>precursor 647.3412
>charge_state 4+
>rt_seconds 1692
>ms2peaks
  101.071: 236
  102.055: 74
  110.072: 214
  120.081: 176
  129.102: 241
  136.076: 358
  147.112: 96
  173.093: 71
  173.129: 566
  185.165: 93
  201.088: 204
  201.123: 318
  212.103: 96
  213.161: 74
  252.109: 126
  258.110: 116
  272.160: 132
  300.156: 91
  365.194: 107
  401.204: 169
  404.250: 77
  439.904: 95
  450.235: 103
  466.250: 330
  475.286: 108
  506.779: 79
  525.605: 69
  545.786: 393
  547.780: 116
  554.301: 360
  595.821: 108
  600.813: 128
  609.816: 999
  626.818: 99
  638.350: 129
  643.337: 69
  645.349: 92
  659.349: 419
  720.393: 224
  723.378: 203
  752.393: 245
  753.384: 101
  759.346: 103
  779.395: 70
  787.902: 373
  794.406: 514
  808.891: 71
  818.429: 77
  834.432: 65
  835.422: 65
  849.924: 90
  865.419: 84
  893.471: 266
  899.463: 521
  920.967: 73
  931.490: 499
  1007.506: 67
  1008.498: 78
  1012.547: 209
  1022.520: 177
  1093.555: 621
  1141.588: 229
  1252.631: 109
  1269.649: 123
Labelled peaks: y_1 (147.112); y_3 (404.250); y_4 (475.286); y_5 (638.350); y_6 (752.393); y_7 (899.463); y_7++ (450.235); y_8 (1012.547); y_8++ (506.779); y_9 (1141.588); y_10 (1269.649); y_16++ (920.967); b_2 (252.109); b_3 (365.194); b_11++ (545.786); b_12++ (609.816); b_13++ (659.349); b_13+++ (439.904); b_14++ (723.378); b_15++ (787.902); b_15+++ (525.605); y_1-H2O (129.102); y_10-NH3 (1252.631); y_10-NH3++ (626.818); b_12-H2O++ (600.813); b_15-NH3++ (779.395); int. AT (173.093); int. QE (258.110); int. VAT (272.160); immonium Q (101.071); immonium E (102.055); immonium H (110.072); immonium F (120.081); immonium Y (136.076)
Call: HNIKPGVATGDQVQEIFNYAKEK
Est. probability: 99%
Mods: none
Molecular formula: C115H180N32O36
Error: +4.6 ppm
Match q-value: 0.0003
Protein: Fructose-bisphosphate aldolase (Celly_0650, F0RB83)
Organism: Cellulophaga lytica
Precursor neutral mass: 2585.336 Da
Termini: one end was not made by the enzyme
Order not shown by the fragments: H1-N2, K4-V7, A8-D11, K21-E22

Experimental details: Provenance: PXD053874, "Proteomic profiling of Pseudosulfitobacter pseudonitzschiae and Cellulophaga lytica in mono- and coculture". The study's record names Cellulophaga lytica and Pseudosulfitobacter pseudonitzschiae. Digestion was done with trypsin. Instrument and fragmentation method: Orbitrap Exploris 480, HCD.